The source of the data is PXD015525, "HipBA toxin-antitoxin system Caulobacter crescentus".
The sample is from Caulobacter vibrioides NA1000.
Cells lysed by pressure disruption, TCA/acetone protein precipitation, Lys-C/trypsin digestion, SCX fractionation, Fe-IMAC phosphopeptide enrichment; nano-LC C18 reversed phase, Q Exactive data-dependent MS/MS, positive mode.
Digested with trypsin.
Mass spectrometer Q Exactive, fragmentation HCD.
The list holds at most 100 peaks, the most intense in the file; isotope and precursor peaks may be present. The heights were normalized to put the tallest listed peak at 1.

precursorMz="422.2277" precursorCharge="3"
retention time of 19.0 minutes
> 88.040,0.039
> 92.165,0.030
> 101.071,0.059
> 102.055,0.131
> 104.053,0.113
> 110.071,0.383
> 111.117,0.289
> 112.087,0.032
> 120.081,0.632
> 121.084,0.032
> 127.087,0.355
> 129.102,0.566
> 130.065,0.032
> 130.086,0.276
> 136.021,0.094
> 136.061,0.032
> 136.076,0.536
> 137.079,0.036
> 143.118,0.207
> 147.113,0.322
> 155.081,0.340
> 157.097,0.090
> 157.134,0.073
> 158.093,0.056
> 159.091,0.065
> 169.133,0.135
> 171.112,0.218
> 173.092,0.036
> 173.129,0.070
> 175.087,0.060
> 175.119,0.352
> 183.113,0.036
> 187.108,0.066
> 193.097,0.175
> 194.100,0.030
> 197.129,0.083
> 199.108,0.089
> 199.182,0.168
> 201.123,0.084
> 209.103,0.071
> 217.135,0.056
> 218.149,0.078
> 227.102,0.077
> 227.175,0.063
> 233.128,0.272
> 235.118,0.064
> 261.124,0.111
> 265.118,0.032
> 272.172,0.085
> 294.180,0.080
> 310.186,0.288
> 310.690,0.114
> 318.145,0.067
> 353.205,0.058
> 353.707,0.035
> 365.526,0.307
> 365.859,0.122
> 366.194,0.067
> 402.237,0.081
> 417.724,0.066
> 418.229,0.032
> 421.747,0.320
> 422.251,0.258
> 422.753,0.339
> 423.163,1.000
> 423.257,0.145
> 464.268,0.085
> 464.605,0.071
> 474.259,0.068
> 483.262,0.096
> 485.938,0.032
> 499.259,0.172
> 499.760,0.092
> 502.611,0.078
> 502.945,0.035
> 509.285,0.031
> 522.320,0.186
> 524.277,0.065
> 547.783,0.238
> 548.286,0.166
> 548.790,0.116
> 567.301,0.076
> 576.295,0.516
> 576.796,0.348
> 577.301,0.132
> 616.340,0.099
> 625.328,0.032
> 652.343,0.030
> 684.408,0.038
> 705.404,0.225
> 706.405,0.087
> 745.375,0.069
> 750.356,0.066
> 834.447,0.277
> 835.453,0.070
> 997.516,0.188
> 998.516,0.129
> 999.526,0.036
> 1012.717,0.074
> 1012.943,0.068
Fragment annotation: 102.055 [imm. E], 112.087 [imm. R-NH3], 120.081 [imm. F], 121.084 [imm. F M+1], 129.102 [y1-H2O], 130.086 [y1-NH3], 136.076 [imm. Y], 137.079 [imm. Y M+1], 143.118 [a2], 147.113 [y1], 171.112 [b2], 201.123 [y2-NH3], 218.149 [y2], 318.145 [internal GPY], 353.205 [y6(2+)], 353.707 [y6(2+) M+1], 365.526 [y9(3+)], 365.859 [y9(3+) M+1], 366.194 [y9(3+) M+2], 402.237 [y4], 417.724 [y7(2+)], 418.229 [y7(2+) M+1], 499.259 [y8(2+)], 499.760 [y8(2+) M+1], 547.783 [y9(2+)], 548.286 [y9(2+) M+1], 548.790 [y9(2+) M+2], 576.295 [y10(2+)], 576.796 [y10(2+) M+1], 577.301 [y10(2+) M+2], 705.404 [y6], 706.405 [y6 M+1], 834.447 [y7], 835.453 [y7 M+1], 997.516 [y8], 998.516 [y8 M+1], 999.526 [y8 M+2]
Sequences that fit:
  IGPYEFRPSAK - 99%
Modifications: none | Chemical formula: C59H89N15O16 | Calculated mass: 1263.6612 Da | Error: +0.1 ppm | Backbone bonds with an ion: 8 of 10 | Source protein: Two-component response regulator cenR (cenR, A0A0H3CEJ4) | Position in protein: 134-144 | Protein's organism: Caulobacter vibrioides | Neutral mass: 1263.661 Da